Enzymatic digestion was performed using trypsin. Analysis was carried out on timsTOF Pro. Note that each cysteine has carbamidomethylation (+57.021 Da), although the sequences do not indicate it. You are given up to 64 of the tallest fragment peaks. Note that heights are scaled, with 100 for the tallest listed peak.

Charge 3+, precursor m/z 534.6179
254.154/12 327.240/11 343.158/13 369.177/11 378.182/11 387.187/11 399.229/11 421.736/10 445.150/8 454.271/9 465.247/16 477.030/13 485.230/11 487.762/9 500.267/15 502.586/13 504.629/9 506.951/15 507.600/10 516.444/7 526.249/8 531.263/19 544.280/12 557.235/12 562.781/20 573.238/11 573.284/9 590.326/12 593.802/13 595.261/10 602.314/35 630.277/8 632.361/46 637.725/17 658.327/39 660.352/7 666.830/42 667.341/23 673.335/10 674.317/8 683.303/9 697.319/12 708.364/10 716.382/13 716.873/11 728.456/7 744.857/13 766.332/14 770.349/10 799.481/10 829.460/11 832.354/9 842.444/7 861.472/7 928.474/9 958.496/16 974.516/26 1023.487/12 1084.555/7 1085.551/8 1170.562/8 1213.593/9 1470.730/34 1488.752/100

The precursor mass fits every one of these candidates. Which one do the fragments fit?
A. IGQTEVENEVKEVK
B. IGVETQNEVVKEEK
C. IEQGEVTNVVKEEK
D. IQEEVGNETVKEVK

Choice B, IGVETQNEVVKEEK. The b and y ion matches total 4 for A, 9 for B, 2 for C and 1 for D.

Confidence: 99%
Explained peaks: 1488.752 (y13) | 632.361 (y5) | 666.830 (y11^2+) | 658.327 (y11-NH3^2+) | 602.314 (y10^2+) | 1470.730 (y13-H2O) | 974.516 (y8) | 500.267 (b5) | 593.802 (y10-NH3^2+) | 716.382 (y12^2+) | 590.326 (b11-H2O^2+) | 327.240 (VVK internal) | 399.229 (b4) | 387.187 (y3-H2O) | 421.736 (y7-H2O^2+) | 487.762 (y8^2+) | 1085.551 (y9-NH3) | 1084.555 (y9-H2O)